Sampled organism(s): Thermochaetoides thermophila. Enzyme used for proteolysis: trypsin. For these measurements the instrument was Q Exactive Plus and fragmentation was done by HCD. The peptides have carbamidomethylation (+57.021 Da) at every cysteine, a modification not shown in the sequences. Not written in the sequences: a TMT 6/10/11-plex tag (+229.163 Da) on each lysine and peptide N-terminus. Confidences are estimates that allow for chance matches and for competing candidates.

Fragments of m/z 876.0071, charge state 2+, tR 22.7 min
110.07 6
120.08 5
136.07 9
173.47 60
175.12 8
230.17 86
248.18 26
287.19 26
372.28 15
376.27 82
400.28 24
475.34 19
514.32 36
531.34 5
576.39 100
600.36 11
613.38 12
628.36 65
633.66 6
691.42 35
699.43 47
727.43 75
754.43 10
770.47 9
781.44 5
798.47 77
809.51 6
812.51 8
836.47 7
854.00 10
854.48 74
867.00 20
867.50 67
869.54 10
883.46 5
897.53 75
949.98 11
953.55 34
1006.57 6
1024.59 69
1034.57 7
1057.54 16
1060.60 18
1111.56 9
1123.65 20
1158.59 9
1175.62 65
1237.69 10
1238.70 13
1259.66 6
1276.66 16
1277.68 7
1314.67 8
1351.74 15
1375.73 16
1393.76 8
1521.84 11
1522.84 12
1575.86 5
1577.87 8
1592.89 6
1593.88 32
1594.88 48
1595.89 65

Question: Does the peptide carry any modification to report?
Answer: The answer is no.

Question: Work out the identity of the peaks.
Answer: 136.07 = imm(Y), 230.17 = whole tag, 287.19 = b1, 372.28 = a2, 376.27 = y1, 400.28 = b2, 475.34 = y2, 514.32 = b3, 576.39 = y3, 600.36 = a4, 628.36 = b4, 691.42 = y4, 699.43 = a5, 727.43 = b5, 770.47 = a6, 781.44 = b6-NH3, 798.47 = b6, 836.47 = y5-H2O, 854.48 = y5, 867.00 = prec-H2O^2+, 867.50 = prec-NH3^2+, 869.54 = a7, 897.53 = b7, 953.55 = y6, 1006.57 = y7-H2O, 1024.59 = y7, 1060.60 = b8, 1123.65 = y8, 1158.59 = b9-NH3, 1175.62 = b9, 1237.69 = y9, 1238.70 = y9 isotope, 1351.74 = y10, 1375.73 = b11

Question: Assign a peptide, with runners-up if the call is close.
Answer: GLNNVAVYDTVK (99%)